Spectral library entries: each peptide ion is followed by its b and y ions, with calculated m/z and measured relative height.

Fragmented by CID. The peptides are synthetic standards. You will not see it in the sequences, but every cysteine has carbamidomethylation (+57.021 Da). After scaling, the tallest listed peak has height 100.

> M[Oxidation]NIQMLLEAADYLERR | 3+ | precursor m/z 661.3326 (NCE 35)
[262.086]=5 (b2)
[331.220]=2 (y2)
[368.709]=5 (y5++)
[375.170]=11 (b3)
[497.259]=2 (y8++)
[503.228]=1 (b4)
[561.781]=4 (y9++)
[618.323]=10 (y10++)
[634.269]=9 (b5)
[674.865]=13 (y11++)
[736.410]=3 (y5)
[740.385]=33 (y12++)
[804.414]=100 (y13++)
[860.956]=49 (y14++)
[917.978]=11 (y15++)

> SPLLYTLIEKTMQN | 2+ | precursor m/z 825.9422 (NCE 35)
[261.119]=4 (y2)
[298.176]=10 (b3)
[392.160]=1 (y3)
[411.260]=14 (b4)
[488.760]=8 (y8++)
[493.208]=3 (y4)
[539.284]=3 (y9++)
[574.324]=17 (b5)
[620.816]=44 (y10++)
[621.302]=19 (y5)
[630.366]=6 (b11++)
[675.371]=19 (b6)
[677.358]=8 (y11++)
[695.886]=24 (b12++)
[733.900]=9 (y12++)
[750.345]=53 (y6)
[759.915]=100 (b13++)
[782.426]=9 (y13++)
[788.455]=46 (b7)
[863.429]=28 (y7)
[901.539]=28 (b8)
[976.513]=13 (y8)
[1030.582]=26 (b9)
[1077.561]=19 (y9)
[1158.677]=9 (b10)
[1240.624]=22 (y10)
[1259.725]=12 (b11)
[1353.708]=5 (y11)
[1390.765]=29 (b12)
[1518.824]=3 (b13)

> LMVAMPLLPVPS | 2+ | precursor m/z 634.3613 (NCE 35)
[203.103]=14 (y2)
[344.200]=1 (b3)
[399.224]=9 (y4)
[415.237]=5 (b4)
[512.308]=7 (y5)
[546.278]=62 (b5)
[625.392]=7 (y6)
[722.445]=100 (y7)
[756.415]=7 (b7)
[853.485]=5 (y8)
[869.499]=17 (b8)
[924.522]=2 (y9)
[1065.620]=39 (b10)

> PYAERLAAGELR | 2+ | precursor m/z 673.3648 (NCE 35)
[261.123]=1 (b2)
[288.203]=61 (y2)
[443.267]=27 (y8++)
[461.203]=3 (b4)
[465.246]=1 (b9++)
[474.267]=5 (y4)
[507.788]=5 (y9++)
[529.767]=5 (b10++)
[545.304]=9 (y5)
[586.309]=3 (b11++)
[616.341]=21 (y6)
[617.304]=14 (b5)
[624.838]=2 (y11++)
[729.425]=19 (y7)
[730.388]=10 (b6)
[801.425]=8 (b7)
[872.462]=7 (b8)
[885.526]=2 (y8)
[929.484]=9 (b9)
[1014.569]=1 (y9)
[1058.526]=100 (b10)
[1171.611]=17 (b11)

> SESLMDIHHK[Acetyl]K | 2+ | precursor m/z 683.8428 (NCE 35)
[217.082]=6 (b2)
[304.114]=11 (b3)
[317.218]=26 (y2)
[352.714]=4 (y5++)
[417.198]=6 (b4)
[454.277]=41 (y3)
[475.747]=7 (y7++)
[525.737]=2 (b9++)
[532.289]=17 (y8++)
[548.238]=3 (b5)
[575.805]=100 (y9++)
[591.336]=46 (y4)
[610.790]=34 (b10++)
[640.327]=15 (y10++)
[663.265]=15 (b6)
[704.420]=41 (y5)
[776.349]=7 (b7)
[819.447]=49 (y6)
[913.408]=28 (b8)
[950.488]=50 (y7)
[1050.467]=25 (b9)
[1063.572]=9 (y8)
[1150.604]=14 (y9)
[1220.573]=13 (b10)

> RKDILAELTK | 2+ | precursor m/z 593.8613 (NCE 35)
[248.160]=4 (y2)
[285.203]=27 (b2)
[361.245]=8 (y3)
[400.230]=7 (b3)
[490.287]=12 (y4)
[513.314]=9 (b4)
[561.324]=25 (y5)
[626.398]=8 (b5)
[674.408]=27 (y6)
[697.436]=5 (b6)
[787.492]=18 (y7)
[826.478]=5 (b7)
[902.519]=100 (y8)
[939.562]=5 (b8)
[1040.610]=4 (b9)